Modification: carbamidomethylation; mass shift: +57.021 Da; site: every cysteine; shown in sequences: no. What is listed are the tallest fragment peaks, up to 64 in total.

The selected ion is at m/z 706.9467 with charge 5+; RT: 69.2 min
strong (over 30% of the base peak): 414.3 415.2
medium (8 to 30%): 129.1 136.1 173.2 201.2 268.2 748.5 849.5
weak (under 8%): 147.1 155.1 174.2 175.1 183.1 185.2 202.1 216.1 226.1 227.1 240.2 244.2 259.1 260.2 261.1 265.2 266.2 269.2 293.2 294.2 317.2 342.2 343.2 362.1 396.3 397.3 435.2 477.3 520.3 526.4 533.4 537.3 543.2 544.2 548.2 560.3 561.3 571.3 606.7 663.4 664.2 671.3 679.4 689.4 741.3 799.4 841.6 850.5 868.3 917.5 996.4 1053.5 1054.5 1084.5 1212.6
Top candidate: FAHTNVESLVNEYDDN[+0.9840]GEGIILFRPSHLTNK (speculative); else FAHTNVESLVN[+0.9840]EYDDNGEGIILFRPSHLTNK (speculative)
Observed mass: 3529.697 Da
Fragment matches, taking the likeliest candidate: 136.1 = immonium Y | 748.5 = y13²⁺ | 201.2 = b2-H2O | 129.1 = y1-H2O | 244.2 = y2-NH3 | 261.1 = y2 | 147.1 = y1 | 362.1 = y3 | 841.6 = y15²⁺ | 571.3 = b5 | 799.4 = b7

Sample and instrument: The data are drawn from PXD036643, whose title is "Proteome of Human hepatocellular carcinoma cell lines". Sampled organism(s): Homo sapiens. Experimental condition: run type: fraction series; strain: HCCLM3; material: cultured cells; health: hepatocellular carcinoma; medium: DMEM with 10% fetal bovine serum; extract: whole-cell lysate tryptic peptides, high-pH reversed-phase fractionated; fraction: 6. Digest: trypsin. Fragmentation was carried out by HCD, with Q Exactive HF as the instrument. The fragment scans are low resolution (about ±0.5 m/z).